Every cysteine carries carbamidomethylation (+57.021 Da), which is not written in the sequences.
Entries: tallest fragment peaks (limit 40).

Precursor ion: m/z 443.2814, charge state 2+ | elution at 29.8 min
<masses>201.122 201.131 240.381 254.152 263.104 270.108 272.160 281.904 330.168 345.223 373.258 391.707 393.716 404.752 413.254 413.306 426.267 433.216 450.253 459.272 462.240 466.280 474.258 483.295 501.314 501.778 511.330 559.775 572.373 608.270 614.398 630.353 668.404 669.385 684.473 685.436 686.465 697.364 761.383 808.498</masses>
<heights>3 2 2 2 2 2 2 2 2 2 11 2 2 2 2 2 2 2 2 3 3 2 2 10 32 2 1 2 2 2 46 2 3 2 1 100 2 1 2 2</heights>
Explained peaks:
201.122	b2
254.152	b3-H2O
272.160	b3
373.258	y3
501.314	y4
614.398	y5
668.404	y6-NH3
685.436	y6
Call: SLALQVVR (0.99)
Modified residues: none
Molecular formula: C39H72N12O11
Backbone bonds with an ion: 4 of 7
Source protein: Arginine biosynthesis bifunctional protein ArgJ (argJ, Q57AV8)
Location: 275-282
Organism: Brucella abortus
Residues the ladder does not order: S1-L2, V6-R8

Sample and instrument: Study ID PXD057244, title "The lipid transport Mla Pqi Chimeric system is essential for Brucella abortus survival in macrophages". Biological source: Brucella abortus. The sample: material: cell lysate; extract: Strep-tag affinity pull-down of MpcA (MagStrep XT beads). The proteins were cleaved with trypsin. Acquisition was done on timsTOF Pro.